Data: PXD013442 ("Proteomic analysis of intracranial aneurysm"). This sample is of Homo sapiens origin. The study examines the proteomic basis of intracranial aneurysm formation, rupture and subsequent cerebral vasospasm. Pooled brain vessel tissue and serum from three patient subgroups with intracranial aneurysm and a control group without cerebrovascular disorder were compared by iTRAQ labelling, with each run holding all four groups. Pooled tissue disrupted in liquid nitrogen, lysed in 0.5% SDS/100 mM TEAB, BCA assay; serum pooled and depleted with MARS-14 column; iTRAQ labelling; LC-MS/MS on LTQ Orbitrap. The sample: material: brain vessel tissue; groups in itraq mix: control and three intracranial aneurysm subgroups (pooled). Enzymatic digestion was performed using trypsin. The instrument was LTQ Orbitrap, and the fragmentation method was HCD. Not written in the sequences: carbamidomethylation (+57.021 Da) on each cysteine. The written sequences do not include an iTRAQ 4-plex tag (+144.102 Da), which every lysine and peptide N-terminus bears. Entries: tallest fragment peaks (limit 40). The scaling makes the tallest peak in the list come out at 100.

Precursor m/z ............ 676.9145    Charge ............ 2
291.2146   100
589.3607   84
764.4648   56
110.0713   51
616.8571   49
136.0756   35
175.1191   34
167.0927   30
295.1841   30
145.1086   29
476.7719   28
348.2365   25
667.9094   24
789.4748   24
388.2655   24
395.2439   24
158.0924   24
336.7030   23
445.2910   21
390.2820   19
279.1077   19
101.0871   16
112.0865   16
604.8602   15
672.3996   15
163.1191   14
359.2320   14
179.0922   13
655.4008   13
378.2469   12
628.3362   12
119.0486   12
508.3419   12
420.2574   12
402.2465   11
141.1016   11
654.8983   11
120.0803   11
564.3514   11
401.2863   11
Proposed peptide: KGDTVYILR
Assignment confidence: good, 90%
Mods: only the fixed ones; Molecular formula: C56[13C]6H105N15[15N]2O16; Monoisotopic mass: 1351.8067 Da; Precursor mass error: +5.7 ppm; Share of listed intensity explained: 44%; Backbone bonds with an ion: 4 of 8; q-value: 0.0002; Measured neutral mass: 1351.814 Da
Peaks accounted for:
y1: 175.12
y3: 401.29
y4: 564.35
y6: 764.46
b3: 589.36
b5: 789.47
b5++: 395.24
b6++: 476.77
y1-NH3: 158.09
b4-H2O: 672.40
b4-H2O++: 336.70
p-H2O++: 667.91
R-NH3 immonium: 112.09
Y immonium: 136.08
whole tag: 145.11